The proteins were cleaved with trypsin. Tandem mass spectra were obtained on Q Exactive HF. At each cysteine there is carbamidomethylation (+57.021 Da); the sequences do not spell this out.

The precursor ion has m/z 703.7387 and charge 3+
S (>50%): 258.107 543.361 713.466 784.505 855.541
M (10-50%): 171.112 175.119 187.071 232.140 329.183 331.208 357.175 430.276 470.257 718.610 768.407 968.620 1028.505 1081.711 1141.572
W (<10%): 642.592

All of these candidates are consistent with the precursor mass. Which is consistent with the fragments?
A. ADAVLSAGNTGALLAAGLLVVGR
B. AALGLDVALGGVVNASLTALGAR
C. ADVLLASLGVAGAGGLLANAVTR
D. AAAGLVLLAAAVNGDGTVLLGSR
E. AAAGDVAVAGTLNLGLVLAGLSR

A
The b and y ion matches total 16 for A, 1 for B, 2 for C, 1 for D and 1 for E.

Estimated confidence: secure, 99%
Assignments:
175.119 → y1
232.140 → y2
331.208 → y3
430.276 → y4
543.361 → y5
713.466 → y7
784.505 → y8
855.541 → y9
968.620 → y10
1081.711 → y11
187.071 → b2
258.107 → b3
357.175 → b4
470.257 → b5
1028.505 → b12
1141.572 → b13
329.183 → a4
171.112 → AV internal